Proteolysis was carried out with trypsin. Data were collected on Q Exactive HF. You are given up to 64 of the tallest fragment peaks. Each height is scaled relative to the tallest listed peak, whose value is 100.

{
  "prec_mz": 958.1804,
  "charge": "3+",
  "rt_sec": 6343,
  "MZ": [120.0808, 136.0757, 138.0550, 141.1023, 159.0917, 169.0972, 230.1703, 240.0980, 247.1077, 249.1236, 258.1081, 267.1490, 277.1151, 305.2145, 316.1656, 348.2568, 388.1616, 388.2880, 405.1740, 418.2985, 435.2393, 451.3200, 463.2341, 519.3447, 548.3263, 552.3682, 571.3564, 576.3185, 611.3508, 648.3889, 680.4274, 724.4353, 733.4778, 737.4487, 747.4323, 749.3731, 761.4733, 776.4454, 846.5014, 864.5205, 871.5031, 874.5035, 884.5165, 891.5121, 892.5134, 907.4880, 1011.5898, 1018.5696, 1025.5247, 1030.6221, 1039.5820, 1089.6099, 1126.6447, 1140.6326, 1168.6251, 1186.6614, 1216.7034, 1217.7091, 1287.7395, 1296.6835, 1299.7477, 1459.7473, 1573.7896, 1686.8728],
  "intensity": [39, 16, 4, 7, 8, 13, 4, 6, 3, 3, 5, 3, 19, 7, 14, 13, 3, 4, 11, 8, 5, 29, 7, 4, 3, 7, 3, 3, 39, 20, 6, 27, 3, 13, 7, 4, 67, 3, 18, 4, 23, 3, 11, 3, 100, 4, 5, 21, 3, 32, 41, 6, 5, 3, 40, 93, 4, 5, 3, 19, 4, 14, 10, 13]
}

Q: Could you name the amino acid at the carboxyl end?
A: Lysine [K].

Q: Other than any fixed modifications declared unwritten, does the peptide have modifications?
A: Affirmative: a TMTpro tag on the N-terminus, carbamidomethylation on C17 and a TMTpro tag on K18.

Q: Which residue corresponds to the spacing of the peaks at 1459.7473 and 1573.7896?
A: The gap amounts to 114.0423; the matching residue is asparagine (N) at residue mass 114.0429.

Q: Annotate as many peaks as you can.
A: 451.32 y1 +K(tmtpro) | 611.35 y2 +C(cam) | 724.44 y3 +L | 871.50 y4 +F | 1018.57 y5 +F | 1089.61 y6 +A | 1186.66 y7 +P | 1299.75 y8 +I | 418.30 b1 +(tmtpro)-L | 519.34 b2 +T | 648.39 b3 +E | 761.47 b4 +L | 892.51 b5 +M | 1039.58 b6 +F | 1168.63 b7 +E | 1296.68 b8 +Q | 1459.75 b9 +Y | 1573.79 b10 +N | 1686.87 b11 +I | 874.50 b5-H2O | 733.48 a4 | 864.52 a5 | 1011.59 a6 | 1140.63 a7 | 141.10 PA-CO internal | 169.10 PA internal | 240.10 EQ-H2O internal | 258.11 EQ internal | 316.17 PAF internal | 405.17 FEQ internal | 463.23 PAFF internal | 576.32 PAFFL internal | 120.08 imm. F | 136.08 imm. Y | 305.21 cleaved tag

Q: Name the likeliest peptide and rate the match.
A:
- (tmtpro)-LTELMFEQYNIPAFFLC(cam)K(tmtpro) (very strong)

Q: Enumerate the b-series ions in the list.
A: b1, b2, b3, b4, b5, b6, b7, b8, b9, b10 and b11.